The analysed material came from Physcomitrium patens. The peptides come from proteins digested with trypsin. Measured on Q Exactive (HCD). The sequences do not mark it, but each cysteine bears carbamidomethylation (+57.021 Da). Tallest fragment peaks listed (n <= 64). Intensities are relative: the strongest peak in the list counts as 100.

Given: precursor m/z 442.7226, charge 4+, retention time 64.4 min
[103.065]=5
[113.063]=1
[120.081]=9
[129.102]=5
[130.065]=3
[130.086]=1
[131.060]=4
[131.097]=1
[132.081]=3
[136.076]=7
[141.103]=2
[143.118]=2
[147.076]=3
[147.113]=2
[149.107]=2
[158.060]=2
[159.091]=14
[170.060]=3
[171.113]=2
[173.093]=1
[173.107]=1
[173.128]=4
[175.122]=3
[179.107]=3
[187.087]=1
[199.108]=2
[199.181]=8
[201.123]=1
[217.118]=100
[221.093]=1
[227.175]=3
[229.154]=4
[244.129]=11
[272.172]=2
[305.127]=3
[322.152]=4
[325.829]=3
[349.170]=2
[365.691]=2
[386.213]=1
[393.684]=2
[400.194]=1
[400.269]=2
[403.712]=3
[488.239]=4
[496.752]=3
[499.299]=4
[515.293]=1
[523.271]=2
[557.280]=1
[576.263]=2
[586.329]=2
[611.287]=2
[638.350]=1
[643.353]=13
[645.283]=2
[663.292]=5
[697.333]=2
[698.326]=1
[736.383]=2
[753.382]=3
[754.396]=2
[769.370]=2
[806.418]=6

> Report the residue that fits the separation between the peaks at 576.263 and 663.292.
Delta = 87.029; match: serine (S) (residue mass 87.032).

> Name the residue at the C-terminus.
K (lysine).

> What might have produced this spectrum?
KASSSDSIWYGADRPK
Estimated probability: 0.99

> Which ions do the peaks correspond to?
| m/z | ion |
|---|---|
| 129.102 | y1-H2O |
| 130.086 | y1-NH3 |
| 136.076 | imm Y |
| 147.113 | y1 |
| 159.091 | imm W |
| 400.194 | GADR internal |
| 400.269 | y3 |
| 403.712 | y7²⁺ |
| 488.239 | y8-NH3²⁺ |
| 496.752 | y8²⁺ |
| 515.293 | y4 |
| 576.263 | b6 |
| 586.329 | y5 |
| 643.353 | y6 |
| 645.283 | b7-H2O |
| 663.292 | b7 |
| 806.418 | y7 |

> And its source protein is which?
Chlorophyll a-b binding protein, chloroplastic (LOC112290542, A9S6S7), residues 39 to 54.

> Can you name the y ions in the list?
y1, y3, y4, y5, y6, y7 and y8.